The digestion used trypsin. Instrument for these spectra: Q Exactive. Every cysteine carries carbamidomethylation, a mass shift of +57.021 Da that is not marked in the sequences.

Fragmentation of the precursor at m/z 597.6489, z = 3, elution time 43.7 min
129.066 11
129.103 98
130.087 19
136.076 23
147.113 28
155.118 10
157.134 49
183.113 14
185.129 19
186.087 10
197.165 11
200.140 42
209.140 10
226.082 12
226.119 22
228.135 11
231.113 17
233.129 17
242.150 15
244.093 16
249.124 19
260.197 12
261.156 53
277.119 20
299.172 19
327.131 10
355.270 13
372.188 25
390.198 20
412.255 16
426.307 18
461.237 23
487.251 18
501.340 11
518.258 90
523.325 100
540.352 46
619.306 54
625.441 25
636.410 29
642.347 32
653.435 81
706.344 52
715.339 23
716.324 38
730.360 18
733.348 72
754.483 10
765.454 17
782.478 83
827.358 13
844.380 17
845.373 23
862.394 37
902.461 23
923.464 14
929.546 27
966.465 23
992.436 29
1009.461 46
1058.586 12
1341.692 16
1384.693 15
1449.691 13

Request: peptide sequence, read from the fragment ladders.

Converting the precursor at m/z 597.6489 (3+) to neutral mass gives 1789.925 Da.

y-ion series, C-terminus onward, starting at 19.018 (water plus a proton):
y1 147.113: +128.095 = K
y2 261.156: +114.043 = N
y3 390.198: +129.042 = E
y4 461.237: +71.039 = A
y5 518.258: +57.021 = G
y6 619.306: +101.048 = T
y7 733.348: +114.042 = N
y8 862.394: +129.046 = E
y9 1009.461: +147.067 = F
How far from the last y ion to MH+? 781.47 = unidentified residues

The b ladder begins at 1.007 (a proton) and is read from the N-terminus:
b? 355.270: +354.263 = unidentified residues
b? 426.307: +71.037 = A
b? 540.352: +114.045 = N
b? 653.435: +113.083 = L/I
b? 782.478: +129.043 = E
b? 929.546: +147.068 = F
b? 1058.586: +129.040 = E

These singly charged ions give only part of the sequence: [354.263]ANLEFENTGAENK. L is written for L/I.

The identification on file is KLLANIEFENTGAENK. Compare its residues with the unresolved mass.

KLL weighs 354.263, for the gap of 354.263.
Calculated mass 1789.921 Da; observed 1789.925 Da.

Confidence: 99%
Ion assignments: int. GA at 129.066, y1-H2O at 129.103, y1-NH3 at 130.087, y1 at 147.113, int. LA-CO at 157.134, int. LA at 185.129, int. AN at 186.087, int. NI-CO at 200.140, int. EN-H2O at 226.082, int. NI at 228.135, int. EN at 244.093, int. EF-CO at 249.124, y2 at 261.156, int. EF at 277.119, int. LAN at 299.172, b3 at 355.270, y3-H2O at 372.188, y3 at 390.198, int. LLAN at 412.255, b4 at 426.307, y4 at 461.237, y5 at 518.258, b5-NH3 at 523.325, b5 at 540.352, y6 at 619.306, a6 at 625.441, b6-NH3 at 636.410, b6 at 653.435, y7-H2O at 715.339, y7-NH3 at 716.324, y7 at 733.348, a7 at 754.483, b7-NH3 at 765.454, b7 at 782.478, y8-H2O at 844.380, y8-NH3 at 845.373, y8 at 862.394, b8 at 929.546, y9-NH3 at 992.436, y9 at 1009.461, b9 at 1058.586